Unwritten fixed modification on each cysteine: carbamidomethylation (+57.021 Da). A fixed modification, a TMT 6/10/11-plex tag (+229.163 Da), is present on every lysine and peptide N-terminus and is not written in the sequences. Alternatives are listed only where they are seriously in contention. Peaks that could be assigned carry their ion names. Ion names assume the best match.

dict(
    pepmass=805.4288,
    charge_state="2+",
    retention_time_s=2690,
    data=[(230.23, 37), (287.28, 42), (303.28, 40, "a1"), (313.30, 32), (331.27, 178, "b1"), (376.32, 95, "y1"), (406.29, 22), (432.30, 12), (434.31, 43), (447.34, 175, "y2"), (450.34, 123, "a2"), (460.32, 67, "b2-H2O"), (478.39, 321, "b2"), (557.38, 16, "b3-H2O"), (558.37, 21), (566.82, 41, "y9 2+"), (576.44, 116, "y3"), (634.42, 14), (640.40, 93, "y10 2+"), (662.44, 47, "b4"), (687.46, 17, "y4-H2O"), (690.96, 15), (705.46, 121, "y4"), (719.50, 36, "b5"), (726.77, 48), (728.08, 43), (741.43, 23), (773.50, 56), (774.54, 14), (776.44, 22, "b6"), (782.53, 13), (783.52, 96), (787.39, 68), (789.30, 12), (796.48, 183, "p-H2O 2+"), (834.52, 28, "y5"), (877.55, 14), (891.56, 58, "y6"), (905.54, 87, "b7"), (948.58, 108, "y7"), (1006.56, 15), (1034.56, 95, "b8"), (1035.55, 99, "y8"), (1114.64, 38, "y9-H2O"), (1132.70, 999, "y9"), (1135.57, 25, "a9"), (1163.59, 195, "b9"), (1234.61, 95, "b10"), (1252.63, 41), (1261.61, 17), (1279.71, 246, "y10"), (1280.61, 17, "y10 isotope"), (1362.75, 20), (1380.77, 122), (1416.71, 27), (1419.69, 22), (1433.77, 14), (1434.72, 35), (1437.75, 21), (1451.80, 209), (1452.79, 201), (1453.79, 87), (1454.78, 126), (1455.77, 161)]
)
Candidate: TFPSGGEEEAK
ID confidence: 99%
PTMs: only the fixed ones
Monoisotopic mass: 1608.8401 Da
Mass error: +1.8 ppm
Protein: 182 kDa tankyrase-1-binding protein (TNKS1BP1, Q9C0C2)
Protein's organism: Homo sapiens
Residues the ladder does not order: none

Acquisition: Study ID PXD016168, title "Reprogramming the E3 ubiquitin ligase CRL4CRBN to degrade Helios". The sample originates from Homo sapiens. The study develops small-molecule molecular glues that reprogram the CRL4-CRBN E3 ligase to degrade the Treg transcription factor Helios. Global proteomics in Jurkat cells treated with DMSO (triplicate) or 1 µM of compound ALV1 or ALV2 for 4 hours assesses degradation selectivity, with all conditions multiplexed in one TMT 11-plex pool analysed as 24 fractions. The sample: run type: fraction series; strain: Jurkat; material: cells; health: T-cell acute lymphoblastic leukemia cell line; time: 4 hours; tmt channels: vehicle (DMSO) x3, ALV1 1 µM, ALV2 1 µM; fraction: 24. Protease used: trypsin. Setup: Orbitrap Fusion Lumos, CID. Fragment tolerance: 0.5 m/z.